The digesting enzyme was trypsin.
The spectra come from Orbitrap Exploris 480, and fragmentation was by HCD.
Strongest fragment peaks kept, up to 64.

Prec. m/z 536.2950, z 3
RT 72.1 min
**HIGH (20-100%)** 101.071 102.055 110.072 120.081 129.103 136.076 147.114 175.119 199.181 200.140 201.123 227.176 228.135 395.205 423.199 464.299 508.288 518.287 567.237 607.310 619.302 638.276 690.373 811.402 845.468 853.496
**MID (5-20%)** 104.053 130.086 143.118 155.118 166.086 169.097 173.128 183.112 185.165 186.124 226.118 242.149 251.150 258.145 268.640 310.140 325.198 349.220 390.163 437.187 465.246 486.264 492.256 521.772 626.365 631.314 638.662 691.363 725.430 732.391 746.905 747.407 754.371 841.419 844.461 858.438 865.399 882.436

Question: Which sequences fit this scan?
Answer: NLIREVAGFAPYEK, probability 99%

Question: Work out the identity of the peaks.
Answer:
- 102.06: immonium E
- 120.08: immonium F
- 129.10: y(1)-H2O
- 130.09: y(1)-NH3
- 136.08: immonium Y
- 147.11: y(1)
- 200.14: a(2)
- 228.14: b(2)
- 258.15: y(2)-H2O
- 268.64: y(4)++
- 607.31: y(5)
- 626.37: b(5)
- 690.37: y(12)++
- 725.43: b(6)
- 746.91: y(13)++
- 747.41: y(13)++ 13C
- 754.37: y(6)
- 811.40: y(7)
- 853.50: b(8)
- 865.40: y(8)-NH3
- 882.44: y(8)
Apparently also in the isolation window: MEKELINLATMC[+57.0215]R (3+, m/z 536.94): y(1) 175.12, y(4) 567.24, b(5) 631.31, y(5) 638.28, b(7) 858.44